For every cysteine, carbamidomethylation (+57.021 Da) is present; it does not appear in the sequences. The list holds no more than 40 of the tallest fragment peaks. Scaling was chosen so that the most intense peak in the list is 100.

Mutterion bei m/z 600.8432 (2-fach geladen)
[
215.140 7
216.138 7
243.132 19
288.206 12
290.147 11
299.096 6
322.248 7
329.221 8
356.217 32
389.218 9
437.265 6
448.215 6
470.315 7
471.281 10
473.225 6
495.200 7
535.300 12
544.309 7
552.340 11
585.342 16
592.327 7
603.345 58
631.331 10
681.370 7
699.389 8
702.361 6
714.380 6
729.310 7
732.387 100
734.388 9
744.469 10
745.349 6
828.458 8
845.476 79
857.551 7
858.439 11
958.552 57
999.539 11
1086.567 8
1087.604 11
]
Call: LEILETIVDR [confident, 99%]
Modifications: none | Formula: C53H93N13O18 | Calculated monoisotopic mass: 1199.6762 Da | Error: -3.6 ppm | Backbone bonds with an ion: 8 of 9 | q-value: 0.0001 | Protein: 5'-AMP-activated protein kinase subunit gamma-2 (PRKAG2, Q9UGJ0) | Order not shown by the fragments: D9-R10
Annotation:
y2: 290.147
y3: 389.218
y5: 603.345
y6: 732.387
y7: 845.476
y8: 958.552
y9: 1087.604
y9++: 544.309
b2: 243.132
b3: 356.217
b6: 699.389
y5-H2O: 585.342
y6-H2O: 714.380
y7-NH3: 828.458
y9-H2O++: 535.300
b6-H2O: 681.370
a2: 215.140
prec-NH3++: 592.327

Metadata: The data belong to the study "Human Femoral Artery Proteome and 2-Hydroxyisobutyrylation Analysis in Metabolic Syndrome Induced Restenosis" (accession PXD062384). The analysed material came from Homo sapiens. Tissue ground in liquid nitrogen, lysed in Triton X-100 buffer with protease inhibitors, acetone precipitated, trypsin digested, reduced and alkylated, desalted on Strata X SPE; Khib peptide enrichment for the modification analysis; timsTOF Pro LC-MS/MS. Digest: trypsin. Mass spectrometer: timsTOF Pro. Fragment peaks have been charge-reduced to 1+ wherever their charge could be determined.